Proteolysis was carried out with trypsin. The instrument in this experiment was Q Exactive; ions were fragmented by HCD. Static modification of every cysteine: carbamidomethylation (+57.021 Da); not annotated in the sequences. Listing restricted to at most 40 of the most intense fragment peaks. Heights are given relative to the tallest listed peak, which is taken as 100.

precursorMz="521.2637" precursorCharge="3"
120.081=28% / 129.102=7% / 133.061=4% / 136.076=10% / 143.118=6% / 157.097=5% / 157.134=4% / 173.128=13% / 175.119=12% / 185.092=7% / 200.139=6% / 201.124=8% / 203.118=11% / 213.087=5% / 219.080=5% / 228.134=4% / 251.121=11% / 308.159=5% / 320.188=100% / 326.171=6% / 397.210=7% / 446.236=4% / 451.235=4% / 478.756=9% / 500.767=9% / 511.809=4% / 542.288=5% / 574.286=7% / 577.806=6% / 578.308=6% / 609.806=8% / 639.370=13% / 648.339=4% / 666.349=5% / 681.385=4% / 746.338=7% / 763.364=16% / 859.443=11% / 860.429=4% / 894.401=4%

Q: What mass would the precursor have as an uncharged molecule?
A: 1560.769 Da, calculated as (m/z − 1.00728) × 3.

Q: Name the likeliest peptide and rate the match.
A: ETLAM[Oxidation]VFDPPNRR
Estimated confidence: 99%

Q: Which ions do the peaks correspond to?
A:
120.081  imm F
175.119  y1
213.087  b2-18
219.080  int(AM[Oxidation])
320.188  y5^2
326.171  b3-18
397.210  b4-18
451.235  y7^2
500.767  y8^2
542.288  y9-64^2
574.286  y9^2
577.806  y10-64^2
578.308  y10-64^2 isotope
609.806  y10^2
639.370  y5
666.349  y11^2

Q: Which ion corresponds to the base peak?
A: For m/z 320.188, the assignment is y5^2: the last 5 residues (PPNRR), charge 2+.